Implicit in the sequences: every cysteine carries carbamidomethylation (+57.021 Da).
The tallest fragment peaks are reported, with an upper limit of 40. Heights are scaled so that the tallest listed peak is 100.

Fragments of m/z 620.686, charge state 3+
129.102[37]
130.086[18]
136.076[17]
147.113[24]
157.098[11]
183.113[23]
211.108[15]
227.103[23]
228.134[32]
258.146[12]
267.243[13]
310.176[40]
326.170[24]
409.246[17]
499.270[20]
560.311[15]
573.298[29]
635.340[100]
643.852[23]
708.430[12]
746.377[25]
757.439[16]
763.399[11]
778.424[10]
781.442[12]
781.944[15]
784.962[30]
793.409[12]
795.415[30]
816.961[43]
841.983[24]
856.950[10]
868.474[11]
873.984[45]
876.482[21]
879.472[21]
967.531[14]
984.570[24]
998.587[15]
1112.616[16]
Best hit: LNAM[Oxidation]LRLGVLQPEVYK, 99%
Calculated mass: 1859.0339 Da
Bonds covered: 9 of 15
Protein: Breast cancer type 1 susceptibility protein (BRCA1, P38398)
Residues the ladder does not order: M4-V9, P12-E13
Assignments: [(129.102, "y1-H2O"), (130.086, "y1-NH3"), (136.076, "Imm-Y"), (147.113, "y1"), (157.098, "GV internal"), (211.108, "b2-NH3"), (227.103, "PE internal"), (228.134, "b2"), (310.176, "y2"), (326.170, "PEV internal"), (409.246, "y3"), (635.340, "y5"), (746.377, "y6-NH3"), (763.399, "y6"), (781.442, "y13 2+"), (781.944, "y13 2+ isotope"), (784.962, "y14-CH4SO 2+"), (816.961, "y14 2+"), (841.983, "y15-CH4SO 2+"), (868.474, "b8-NH3"), (873.984, "y15 2+"), (876.482, "y7"), (967.531, "b9-NH3"), (984.570, "b9")]

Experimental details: This sample is of Homo sapiens origin. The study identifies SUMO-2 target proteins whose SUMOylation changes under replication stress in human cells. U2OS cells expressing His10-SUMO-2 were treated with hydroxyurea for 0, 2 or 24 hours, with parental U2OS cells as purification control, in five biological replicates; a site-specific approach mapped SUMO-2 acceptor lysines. Experimental condition: strain: U2OS; treatment: hydroxyurea; time: 24 h; extract: His10-SUMO-2 conjugate purification (denaturing). Enzyme used for proteolysis: trypsin. How were the ions fragmented? By HCD.